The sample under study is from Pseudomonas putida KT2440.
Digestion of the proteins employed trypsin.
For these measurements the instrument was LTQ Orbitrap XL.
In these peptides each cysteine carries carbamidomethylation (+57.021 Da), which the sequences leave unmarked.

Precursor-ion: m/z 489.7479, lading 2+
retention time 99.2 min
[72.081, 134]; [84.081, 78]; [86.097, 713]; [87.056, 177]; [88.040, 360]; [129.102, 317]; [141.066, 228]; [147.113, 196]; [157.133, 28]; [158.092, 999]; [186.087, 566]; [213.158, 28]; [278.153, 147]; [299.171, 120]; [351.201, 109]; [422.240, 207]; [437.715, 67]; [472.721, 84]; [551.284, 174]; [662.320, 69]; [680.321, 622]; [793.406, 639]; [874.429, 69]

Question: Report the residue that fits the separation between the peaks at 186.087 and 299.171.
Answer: The interval measures 113.084 and matches leucine or isoleucine (L/I), residue mass 113.084.

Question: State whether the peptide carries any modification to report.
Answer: No modification to report.

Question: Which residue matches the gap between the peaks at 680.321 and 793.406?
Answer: A gap of 113.085 fits leucine or isoleucine (L/I), residue mass 113.084.

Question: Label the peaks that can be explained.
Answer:
* 147.11 = y1 +K
* 351.20 = y3 +GF
* 422.24 = y4 +A
* 551.28 = y5 +E
* 680.32 = y6 +E
* 793.41 = y7 +L
* 186.09 = b2 +NA
* 299.17 = b3 +L
* 129.10 = y1-H2O
* 662.32 = y6-H2O
* 87.06 = a1
* 158.09 = a2
* 84.08 = Imm-K-NH3
* 86.10 = Imm-L/I

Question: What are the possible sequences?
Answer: NALEEAGFK
Probability: 99%